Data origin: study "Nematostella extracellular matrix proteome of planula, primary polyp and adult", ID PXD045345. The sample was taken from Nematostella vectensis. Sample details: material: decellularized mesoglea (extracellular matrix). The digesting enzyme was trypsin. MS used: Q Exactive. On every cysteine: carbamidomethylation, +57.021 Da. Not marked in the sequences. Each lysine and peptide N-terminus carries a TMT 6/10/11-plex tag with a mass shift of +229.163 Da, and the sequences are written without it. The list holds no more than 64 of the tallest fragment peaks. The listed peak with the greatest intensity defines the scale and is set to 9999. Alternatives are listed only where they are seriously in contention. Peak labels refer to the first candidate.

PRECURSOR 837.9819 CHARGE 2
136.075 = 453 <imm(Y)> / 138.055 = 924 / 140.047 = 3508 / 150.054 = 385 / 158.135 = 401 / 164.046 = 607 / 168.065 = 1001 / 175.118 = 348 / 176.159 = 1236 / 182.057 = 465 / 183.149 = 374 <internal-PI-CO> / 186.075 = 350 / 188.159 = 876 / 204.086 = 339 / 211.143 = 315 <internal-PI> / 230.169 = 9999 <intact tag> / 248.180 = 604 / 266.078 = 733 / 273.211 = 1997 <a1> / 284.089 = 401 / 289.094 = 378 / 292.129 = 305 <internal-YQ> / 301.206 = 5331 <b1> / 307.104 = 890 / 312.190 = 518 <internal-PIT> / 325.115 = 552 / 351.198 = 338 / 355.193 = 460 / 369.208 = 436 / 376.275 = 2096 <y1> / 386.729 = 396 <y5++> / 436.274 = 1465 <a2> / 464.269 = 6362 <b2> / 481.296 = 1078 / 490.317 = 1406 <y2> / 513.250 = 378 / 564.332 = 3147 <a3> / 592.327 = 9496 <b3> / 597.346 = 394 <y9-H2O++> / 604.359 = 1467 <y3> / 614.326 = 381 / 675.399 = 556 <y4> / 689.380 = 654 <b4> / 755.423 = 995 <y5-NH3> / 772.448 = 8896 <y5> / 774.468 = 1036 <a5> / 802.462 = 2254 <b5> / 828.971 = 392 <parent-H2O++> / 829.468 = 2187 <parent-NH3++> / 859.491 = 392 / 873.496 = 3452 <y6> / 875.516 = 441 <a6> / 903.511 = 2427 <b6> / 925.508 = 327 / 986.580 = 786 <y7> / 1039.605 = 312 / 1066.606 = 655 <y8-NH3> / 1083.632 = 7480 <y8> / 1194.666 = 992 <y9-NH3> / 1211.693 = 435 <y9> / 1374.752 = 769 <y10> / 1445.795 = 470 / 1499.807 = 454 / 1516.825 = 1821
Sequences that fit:
* AYQPITPANNK (prob. 0.99)
Calculated mass: 1673.9507 Da
Error: -0.8 ppm
Matched intensity: 79%
Bond coverage: 10 of 10
Source protein: Cilia- and flagella-associated protein 97 (NEMVEDRAFT_v1g240545, A7RTE0)
Residues: 4-14
Organism: Nematostella vectensis
Measured neutral mass: 1673.949 Da